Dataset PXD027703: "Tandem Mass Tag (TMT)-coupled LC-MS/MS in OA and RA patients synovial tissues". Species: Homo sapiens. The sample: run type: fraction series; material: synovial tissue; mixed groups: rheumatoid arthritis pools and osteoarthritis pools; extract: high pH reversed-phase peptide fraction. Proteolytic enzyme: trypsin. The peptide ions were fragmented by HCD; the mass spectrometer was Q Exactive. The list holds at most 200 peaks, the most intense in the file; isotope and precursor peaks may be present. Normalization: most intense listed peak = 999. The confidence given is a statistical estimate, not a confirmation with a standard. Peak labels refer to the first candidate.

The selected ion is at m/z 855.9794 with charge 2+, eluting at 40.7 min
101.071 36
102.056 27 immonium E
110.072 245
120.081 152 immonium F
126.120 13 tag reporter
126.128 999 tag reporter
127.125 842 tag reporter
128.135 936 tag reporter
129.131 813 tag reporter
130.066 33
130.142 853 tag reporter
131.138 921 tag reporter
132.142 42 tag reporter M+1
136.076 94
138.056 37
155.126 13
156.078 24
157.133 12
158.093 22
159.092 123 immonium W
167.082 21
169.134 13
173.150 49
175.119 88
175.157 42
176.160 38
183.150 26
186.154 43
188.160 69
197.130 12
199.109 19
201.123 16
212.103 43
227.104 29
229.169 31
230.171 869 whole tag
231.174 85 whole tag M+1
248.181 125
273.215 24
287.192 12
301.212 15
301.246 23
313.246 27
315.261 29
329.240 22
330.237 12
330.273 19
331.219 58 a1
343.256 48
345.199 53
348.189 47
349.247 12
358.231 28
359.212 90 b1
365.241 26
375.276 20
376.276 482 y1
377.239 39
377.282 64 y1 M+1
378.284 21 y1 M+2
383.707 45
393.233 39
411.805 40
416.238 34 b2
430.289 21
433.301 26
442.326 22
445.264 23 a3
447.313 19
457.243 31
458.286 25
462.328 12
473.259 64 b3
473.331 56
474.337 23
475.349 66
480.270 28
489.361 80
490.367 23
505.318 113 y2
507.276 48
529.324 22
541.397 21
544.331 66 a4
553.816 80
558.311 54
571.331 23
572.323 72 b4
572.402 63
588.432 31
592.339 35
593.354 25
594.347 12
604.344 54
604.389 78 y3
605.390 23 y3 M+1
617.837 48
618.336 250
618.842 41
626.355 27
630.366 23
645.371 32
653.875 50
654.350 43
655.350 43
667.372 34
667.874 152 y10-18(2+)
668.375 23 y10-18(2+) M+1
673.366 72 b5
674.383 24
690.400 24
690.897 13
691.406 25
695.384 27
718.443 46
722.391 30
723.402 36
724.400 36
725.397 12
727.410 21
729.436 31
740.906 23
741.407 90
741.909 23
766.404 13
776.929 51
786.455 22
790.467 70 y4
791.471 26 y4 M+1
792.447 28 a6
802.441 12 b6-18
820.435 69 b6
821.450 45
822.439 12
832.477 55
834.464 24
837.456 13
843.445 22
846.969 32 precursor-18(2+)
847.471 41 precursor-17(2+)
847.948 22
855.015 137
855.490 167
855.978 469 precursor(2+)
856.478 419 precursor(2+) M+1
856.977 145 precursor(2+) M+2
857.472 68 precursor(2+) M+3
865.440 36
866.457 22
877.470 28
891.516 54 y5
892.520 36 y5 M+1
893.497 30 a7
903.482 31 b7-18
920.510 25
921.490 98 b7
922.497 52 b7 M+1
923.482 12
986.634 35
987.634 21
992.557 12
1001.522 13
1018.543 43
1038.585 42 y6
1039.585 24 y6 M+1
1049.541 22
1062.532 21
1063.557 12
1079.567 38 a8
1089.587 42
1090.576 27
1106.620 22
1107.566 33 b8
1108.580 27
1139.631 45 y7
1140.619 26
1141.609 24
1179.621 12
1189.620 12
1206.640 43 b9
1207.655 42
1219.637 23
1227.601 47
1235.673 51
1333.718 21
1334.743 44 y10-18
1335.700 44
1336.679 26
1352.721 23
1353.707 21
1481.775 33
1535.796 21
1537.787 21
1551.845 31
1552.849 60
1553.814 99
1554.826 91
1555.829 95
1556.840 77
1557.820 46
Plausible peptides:
1. (tmt)-EGGVTFTWVEK(tmt) (0.99)
Modifications: a TMT 6/10/11-plex tag on the N-terminus and a TMT 6/10/11-plex tag on K11
Elemental formula: C74[13C]8H125N15[15N]2O22
Intensity explained: 64%
Bonds covered: 10 of 10
Protein: Signal transducer and activator of transcription 3 (STAT3, P40763)
Location: 616-626
Organism: Homo sapiens
Observed mass: 1709.944 Da
Order taken from the database: none